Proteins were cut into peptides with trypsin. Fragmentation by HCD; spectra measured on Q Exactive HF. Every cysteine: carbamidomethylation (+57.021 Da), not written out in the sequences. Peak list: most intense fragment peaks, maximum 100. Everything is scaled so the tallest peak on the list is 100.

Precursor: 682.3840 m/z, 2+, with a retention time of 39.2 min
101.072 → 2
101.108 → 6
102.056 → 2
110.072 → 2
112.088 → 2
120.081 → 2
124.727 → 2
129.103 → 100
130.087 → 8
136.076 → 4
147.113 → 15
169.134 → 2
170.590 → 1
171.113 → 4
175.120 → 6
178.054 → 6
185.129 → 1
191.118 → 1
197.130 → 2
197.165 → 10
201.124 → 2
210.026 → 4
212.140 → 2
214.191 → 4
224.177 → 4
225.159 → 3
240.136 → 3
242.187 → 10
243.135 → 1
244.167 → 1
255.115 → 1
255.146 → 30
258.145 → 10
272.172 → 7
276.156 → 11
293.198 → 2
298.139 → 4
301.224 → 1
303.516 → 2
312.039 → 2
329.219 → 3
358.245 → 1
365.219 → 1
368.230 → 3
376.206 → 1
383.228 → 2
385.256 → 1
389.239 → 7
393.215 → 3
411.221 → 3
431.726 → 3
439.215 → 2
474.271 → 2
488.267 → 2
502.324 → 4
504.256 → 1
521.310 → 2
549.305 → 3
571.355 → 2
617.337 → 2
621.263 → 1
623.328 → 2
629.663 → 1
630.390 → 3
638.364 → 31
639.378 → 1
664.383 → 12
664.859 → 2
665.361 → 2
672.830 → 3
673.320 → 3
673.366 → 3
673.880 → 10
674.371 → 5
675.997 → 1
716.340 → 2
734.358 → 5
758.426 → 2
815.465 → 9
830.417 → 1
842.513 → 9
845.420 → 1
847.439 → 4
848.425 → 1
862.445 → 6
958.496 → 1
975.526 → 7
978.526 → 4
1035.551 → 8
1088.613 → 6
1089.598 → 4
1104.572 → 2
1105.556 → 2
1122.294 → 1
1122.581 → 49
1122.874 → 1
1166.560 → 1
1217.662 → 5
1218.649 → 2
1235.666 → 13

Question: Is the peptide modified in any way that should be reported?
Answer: Modifications to report: none.

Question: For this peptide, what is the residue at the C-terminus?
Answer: Lysine, K.

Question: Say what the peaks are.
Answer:
| m/z | ion |
|---|---|
| 147.113 | y1+ |
| 276.156 | y2+ |
| 389.239 | y3+ |
| 502.324 | y4+ |
| 630.390 | y5+ |
| 815.465 | y7+ |
| 978.526 | y8+ |
| 1035.551 | y9+ |
| 1122.581 | y10+ |
| 1235.666 | y11+ |
| 242.187 | b2+ |
| 329.219 | b3+ |
| 549.305 | b5+ |
| 862.445 | b8+ |
| 431.726 | b8++ |
| 975.526 | b9+ |
| 488.267 | b9++ |
| 1088.613 | b10+ |
| 1217.662 | b11+ |
| 129.103 | y1-H2O+ |
| 130.087 | y1-NH3+ |
| 258.145 | y2-H2O+ |
| 1104.572 | y10-H2O+ |
| 1105.556 | y10-NH3+ |
| 1218.649 | y11-NH3+ |
| 224.177 | b2-H2O+ |
| 225.159 | b2-NH3+ |
| 368.230 | b4-H2O+ |
| 845.420 | b8-NH3+ |
| 958.496 | b9-NH3+ |
| 101.108 | a1+ |
| 214.191 | a2+ |
| 301.224 | a3+ |
| 521.310 | a5+ |
| 201.124 | internal-IS |
| 243.135 | internal-LE |
| 101.072 | imm(Q) |
| 102.056 | imm(E) |
| 136.076 | imm(Y) |

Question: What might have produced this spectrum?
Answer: KISGYGQQLLEK
Confidence in the match: 99%